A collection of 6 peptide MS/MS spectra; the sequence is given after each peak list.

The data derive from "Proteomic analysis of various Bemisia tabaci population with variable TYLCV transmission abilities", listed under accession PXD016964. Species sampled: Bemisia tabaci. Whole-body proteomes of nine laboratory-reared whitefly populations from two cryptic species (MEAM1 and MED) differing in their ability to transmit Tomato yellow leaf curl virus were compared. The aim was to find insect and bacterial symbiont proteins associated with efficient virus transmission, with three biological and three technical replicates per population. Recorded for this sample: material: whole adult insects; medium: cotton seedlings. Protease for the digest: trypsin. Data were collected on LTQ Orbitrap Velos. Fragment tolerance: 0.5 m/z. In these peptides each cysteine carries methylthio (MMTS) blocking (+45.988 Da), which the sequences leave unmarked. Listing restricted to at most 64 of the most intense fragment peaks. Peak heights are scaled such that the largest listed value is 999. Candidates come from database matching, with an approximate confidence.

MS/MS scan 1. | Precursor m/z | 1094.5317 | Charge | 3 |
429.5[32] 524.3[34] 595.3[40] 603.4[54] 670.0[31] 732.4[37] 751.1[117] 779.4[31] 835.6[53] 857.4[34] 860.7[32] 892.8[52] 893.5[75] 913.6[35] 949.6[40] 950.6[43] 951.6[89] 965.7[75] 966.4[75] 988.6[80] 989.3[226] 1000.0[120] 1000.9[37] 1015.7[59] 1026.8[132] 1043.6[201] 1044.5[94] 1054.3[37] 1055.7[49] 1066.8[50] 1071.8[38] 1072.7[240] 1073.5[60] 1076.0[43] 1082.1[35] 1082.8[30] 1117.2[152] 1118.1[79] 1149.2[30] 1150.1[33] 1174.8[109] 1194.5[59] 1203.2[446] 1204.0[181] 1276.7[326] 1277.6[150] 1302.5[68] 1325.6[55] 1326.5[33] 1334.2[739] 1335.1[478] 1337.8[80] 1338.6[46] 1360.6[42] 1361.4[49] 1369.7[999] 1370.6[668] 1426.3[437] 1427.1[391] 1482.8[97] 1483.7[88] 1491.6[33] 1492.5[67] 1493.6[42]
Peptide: TTILLADM[Oxidation]GDFSTINAVYSENFKEPYPAR isolated at M+2
Estimated probability: 99%
Could also be: nothing close
Modifications: oxidation on M8 | Calculated mass: 3278.5805 Da | Share of listed intensity explained: 52% | Stretches of unproven order: I14-V17, E20-F22, P25-R29
Fragment ions: b6-18 (595.3); y5 (603.4); y6 (732.4); y12^2 (751.1); b8-18 (857.4); y7 (860.7); y16^2 (949.6); y25^3 (951.6); y17^2 (1000.0); b19^2 (1015.7); y27^3 (1026.8); y18^2 (1043.6); y19^2 (1117.2); y20^2 (1174.8); b11 (1194.5); y21^2 (1203.2); y22^2 (1276.7); y23^2 (1334.2); y11 (1337.8); y11 13C (1338.6); y24^2 (1369.7); y25^2 (1426.3); y26^2 or y12-18 (1482.8)

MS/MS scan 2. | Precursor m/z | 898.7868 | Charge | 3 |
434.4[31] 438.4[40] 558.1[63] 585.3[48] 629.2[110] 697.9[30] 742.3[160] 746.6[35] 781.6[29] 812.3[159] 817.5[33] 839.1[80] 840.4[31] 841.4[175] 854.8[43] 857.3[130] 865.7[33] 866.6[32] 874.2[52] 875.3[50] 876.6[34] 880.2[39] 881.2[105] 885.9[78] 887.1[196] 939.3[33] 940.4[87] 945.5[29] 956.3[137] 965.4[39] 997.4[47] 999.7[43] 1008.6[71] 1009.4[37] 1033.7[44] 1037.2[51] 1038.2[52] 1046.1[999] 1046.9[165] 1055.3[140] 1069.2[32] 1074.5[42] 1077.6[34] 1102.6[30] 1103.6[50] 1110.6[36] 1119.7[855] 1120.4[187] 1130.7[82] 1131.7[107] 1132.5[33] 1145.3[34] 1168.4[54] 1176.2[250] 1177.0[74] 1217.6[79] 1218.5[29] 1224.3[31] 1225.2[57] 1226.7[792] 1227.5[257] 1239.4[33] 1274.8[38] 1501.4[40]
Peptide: IQTIFPSDDDRIFAEAQQLASEAK isolated at M+1
Estimated probability: 99%
Could also be: nothing close
Modifications: none | Calculated mass: 2692.3344 Da | Share of listed intensity explained: 51% | Stretches of unproven order: I1-Q2, S7-D9, R11-A14, A16-A20, S21-K24
Fragment ions: y4 (434.4); b5-18 (585.3); y14^2 (781.6); y22-18^3 (812.3); y15^2 (839.1); y8-17 (857.3); y9 (945.5); y18^2 (997.4); y19^2 (1046.1); y10 (1074.5); y20^2 (1119.7); b20^2 (1130.7); y21^2 (1176.2); y22^2 (1226.7)

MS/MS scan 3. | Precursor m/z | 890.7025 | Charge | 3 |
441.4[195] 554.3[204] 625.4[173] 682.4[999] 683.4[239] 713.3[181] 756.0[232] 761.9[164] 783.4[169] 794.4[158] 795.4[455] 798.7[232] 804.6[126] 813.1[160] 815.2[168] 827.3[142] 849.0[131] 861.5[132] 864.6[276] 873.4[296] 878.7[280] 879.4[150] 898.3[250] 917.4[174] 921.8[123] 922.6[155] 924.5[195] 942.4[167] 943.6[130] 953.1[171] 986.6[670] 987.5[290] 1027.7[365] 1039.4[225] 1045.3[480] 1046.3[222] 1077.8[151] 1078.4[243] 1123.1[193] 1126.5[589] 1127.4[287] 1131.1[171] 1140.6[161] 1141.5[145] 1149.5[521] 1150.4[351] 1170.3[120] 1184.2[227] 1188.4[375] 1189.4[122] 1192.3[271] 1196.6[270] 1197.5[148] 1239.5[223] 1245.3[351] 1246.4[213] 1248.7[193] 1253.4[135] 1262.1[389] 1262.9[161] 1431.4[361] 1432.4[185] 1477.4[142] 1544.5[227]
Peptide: AGDQPPFNDPFSGFFFDMQDMMK isolated at M+1
Estimated probability: 90%
Could also be: nothing close
Modifications: none | Calculated mass: 2668.1073 Da | Share of listed intensity explained: 26% | Stretches of unproven order: A1-Q4, P5-F7, F11-F14, M18-D20
Fragment ions: b7 (713.3); y6 (783.4); b15^2 (813.1); b8 (827.3); y14^2 (864.6); y7 (898.3); y15^2 (921.8); b9 (942.4); b10 (1039.4); y8 (1045.3); y8 13C (1046.3); b20^2 (1131.1); y19^2 (1149.5); y9 (1192.3); b21^2 (1196.6); b22^2 (1262.1); b14 (1477.4)

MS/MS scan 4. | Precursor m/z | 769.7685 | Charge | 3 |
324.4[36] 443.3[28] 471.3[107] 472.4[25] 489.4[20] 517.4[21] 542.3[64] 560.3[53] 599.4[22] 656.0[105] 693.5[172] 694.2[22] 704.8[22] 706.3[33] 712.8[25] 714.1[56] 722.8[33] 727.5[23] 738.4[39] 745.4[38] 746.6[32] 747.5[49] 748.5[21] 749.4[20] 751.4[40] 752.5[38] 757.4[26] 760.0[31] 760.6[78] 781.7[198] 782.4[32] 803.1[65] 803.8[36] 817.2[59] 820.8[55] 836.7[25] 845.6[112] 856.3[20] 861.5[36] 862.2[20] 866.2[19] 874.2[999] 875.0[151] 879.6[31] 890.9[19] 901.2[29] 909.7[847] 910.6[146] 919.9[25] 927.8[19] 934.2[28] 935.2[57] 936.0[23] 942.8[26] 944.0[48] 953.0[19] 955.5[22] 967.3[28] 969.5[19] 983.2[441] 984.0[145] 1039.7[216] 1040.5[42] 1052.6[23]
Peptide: EVLFAGQPVGLLIATSQHLANK isolated at M+1
Estimated probability: 90%
Could also be: nothing close
Modifications: none | Calculated mass: 2305.2794 Da | Share of listed intensity explained: 62% | Stretches of unproven order: E1-V2, P8-I13, A14-K22
Fragment ions: b4-18 or b9^2 (471.3); b5 (560.3); y19^3 (656.0); y20^3 or y6-17 (693.5); b7 (745.4); y15^2 (781.7); y16^2 (845.6); y17^2 (874.2); y18^2 (909.7); y9 (969.5); y19^2 (983.2); y20^2 (1039.7)

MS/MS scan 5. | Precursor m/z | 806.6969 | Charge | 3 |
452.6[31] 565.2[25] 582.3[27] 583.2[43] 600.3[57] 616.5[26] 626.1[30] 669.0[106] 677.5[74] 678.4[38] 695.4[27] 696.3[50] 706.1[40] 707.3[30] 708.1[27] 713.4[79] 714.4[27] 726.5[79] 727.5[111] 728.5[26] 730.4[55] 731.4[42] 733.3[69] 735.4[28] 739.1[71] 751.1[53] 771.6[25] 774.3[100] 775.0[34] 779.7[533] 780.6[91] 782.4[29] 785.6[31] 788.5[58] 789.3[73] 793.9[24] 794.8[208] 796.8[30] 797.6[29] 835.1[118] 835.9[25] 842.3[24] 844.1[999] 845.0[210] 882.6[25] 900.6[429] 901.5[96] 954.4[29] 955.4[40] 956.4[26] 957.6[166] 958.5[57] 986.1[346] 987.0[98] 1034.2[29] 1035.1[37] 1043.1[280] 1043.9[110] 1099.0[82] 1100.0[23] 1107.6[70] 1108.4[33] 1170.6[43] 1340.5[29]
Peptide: SDENGNIEGSYTFVGDDGVERR isolated at M+2
Estimated probability: 98%
Could also be: nothing close
Modifications: none | Calculated mass: 2415.0575 Da | Share of listed intensity explained: 50% | Stretches of unproven order: S1-D2, G9-S10, Y11-D17, G18-R22
Fragment ions: y5 (616.5); y12^2 (707.3); b7 (730.4); y14^2 (779.7); b8-17 (842.3); y15^2 (844.1); y16^2 (900.6); y17^2 (957.6); y18^2 (986.1); y19^2 (1043.1); y20^2 (1107.6)

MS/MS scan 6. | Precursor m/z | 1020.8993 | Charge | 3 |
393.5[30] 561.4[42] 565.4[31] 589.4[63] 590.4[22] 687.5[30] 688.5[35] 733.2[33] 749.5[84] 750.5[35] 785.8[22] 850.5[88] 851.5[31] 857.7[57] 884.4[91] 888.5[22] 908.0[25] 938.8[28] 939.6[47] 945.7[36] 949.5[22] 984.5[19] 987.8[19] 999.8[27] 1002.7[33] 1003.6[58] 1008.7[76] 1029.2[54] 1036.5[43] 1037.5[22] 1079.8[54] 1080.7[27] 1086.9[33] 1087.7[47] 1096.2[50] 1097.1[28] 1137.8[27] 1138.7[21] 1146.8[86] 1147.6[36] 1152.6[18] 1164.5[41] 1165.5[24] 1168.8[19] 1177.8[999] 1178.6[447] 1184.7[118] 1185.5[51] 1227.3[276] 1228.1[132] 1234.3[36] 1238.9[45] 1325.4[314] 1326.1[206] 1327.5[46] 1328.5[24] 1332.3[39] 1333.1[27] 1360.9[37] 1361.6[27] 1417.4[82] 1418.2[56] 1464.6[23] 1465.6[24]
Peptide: QPIAPVVPVTPAPEVVHYQSVTPSPPPVR isolated at M+2
Estimated probability: 99%
Could also be: nothing close
Modifications: none | Calculated mass: 3057.6651 Da | Share of listed intensity explained: 53% | Stretches of unproven order: Q1-P2, P5-V6, P8-V9, P11-Y18, P23-S24, P25-R29
Fragment ions: y5 (565.4); b6-17 (589.4); b6-17 13C (590.4); b7-18 (687.5); b7-17 (688.5); y7 (749.5); y7 13C (750.5); y8 (850.5); y8 13C (851.5); y9 (949.5); b10 (1002.7); y19^2 (1029.2); y10 (1036.5); y10 13C (1037.5); y20^2 (1079.8); b22-18^2 or y11-18 (1146.8); y11 (1164.5); y11 13C (1165.5); y22^2 (1177.8); y23^2 (1227.3); y25^2 (1325.4); y26^2 (1360.9); y27^2 (1417.4)